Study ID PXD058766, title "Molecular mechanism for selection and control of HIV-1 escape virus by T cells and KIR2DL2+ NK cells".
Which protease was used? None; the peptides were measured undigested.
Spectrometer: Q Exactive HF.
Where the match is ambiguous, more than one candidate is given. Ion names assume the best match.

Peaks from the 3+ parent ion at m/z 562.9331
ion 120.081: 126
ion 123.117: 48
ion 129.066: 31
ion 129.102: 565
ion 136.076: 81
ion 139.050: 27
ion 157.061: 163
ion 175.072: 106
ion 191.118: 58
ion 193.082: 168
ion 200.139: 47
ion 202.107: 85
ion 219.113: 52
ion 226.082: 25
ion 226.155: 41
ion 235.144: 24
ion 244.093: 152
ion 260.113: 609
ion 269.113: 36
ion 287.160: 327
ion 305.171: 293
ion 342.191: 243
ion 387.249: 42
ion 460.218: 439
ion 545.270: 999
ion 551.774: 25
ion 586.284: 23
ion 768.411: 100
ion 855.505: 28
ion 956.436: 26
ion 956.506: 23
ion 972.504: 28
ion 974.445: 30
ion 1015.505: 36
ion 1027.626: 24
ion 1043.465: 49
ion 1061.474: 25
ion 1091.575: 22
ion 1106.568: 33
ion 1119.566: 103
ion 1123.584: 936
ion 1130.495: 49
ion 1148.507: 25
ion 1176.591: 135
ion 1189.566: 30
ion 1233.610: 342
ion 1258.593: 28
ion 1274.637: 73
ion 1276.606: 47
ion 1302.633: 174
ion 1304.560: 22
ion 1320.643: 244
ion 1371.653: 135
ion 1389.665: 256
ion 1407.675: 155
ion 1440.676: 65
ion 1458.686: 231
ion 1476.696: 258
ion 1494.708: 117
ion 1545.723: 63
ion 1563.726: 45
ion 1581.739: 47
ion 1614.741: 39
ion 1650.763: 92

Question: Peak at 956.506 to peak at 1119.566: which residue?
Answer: The interval measures 163.060 and matches tyrosine (Y), residue mass 163.063.

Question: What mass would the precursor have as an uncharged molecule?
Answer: The m/z less the proton mass (1.00728), all multiplied by 3, is 1685.777 Da.

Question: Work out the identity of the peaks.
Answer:
  120.081 imm(F)
  136.076 imm(Y)
  175.072 y2-H2O+
  191.118 a2+
  193.082 y2+
  219.113 b2+
  551.774 b10-NH3++
  956.506 b9+
  1091.575 a10+
  1119.566 b10+
  1176.591 b11+
  1233.610 b12+
  1302.633 b13-H2O+
  1320.643 b13+
  1389.665 b14-H2O+
  1407.675 b14+
  1476.696 b15-H2O+
  1494.708 b15+
  1563.726 b16-H2O+
  1581.739 b16+

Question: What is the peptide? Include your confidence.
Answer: FAKPRNQGGYGGSSSSS - 99%

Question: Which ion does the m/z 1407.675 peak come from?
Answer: Peak at m/z 1407.675, assigned b14+: the first 14 residues (FAKPRNQGGYGGSS), charge 1+.

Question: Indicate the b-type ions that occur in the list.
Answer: b2, b9, b10, b11, b12, b13, b14, b15 and b16.